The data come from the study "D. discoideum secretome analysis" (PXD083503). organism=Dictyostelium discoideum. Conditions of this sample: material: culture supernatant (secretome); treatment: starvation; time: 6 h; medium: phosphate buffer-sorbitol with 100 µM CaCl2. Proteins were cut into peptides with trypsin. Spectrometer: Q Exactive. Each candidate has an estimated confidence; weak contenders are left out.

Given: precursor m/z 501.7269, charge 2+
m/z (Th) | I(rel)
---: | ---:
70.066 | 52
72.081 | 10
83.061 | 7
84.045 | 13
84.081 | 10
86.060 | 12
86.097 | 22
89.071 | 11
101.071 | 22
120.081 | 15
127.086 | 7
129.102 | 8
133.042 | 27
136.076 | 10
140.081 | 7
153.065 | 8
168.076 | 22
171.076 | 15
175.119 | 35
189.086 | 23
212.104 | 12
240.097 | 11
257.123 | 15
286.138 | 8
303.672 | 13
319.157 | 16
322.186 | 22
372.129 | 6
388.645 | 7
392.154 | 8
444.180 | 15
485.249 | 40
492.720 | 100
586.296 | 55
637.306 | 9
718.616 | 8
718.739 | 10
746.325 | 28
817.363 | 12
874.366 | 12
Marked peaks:
ion	m/z
precursor-H2O^2	492.72
y4	586.30
y3	485.25
y1	175.12
y5	746.33
Imm-C(cam)	133.04
a1	101.07
y2	322.19
b2-H2O	168.08
b3	257.12
Imm-F	120.08
Imm-Q-NH3	84.05
y6	817.36
b3-NH3	240.10
Imm-Y	136.08
ID: QGAC(+57.02)TYFR, near certain
Modified residues: carbamidomethylation on C4 | Monoisotopic mass: 1001.4389 Da | Precursor mass error: +0.3 ppm | Cleavages seen: 6 of 7 | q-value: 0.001 | Source protein: Counting factor-associated protein C (cfaC, Q86HB8) | Location: 57-64 | Organism: Dictyostelium discoideum | Stretches of unproven order: Q1-G2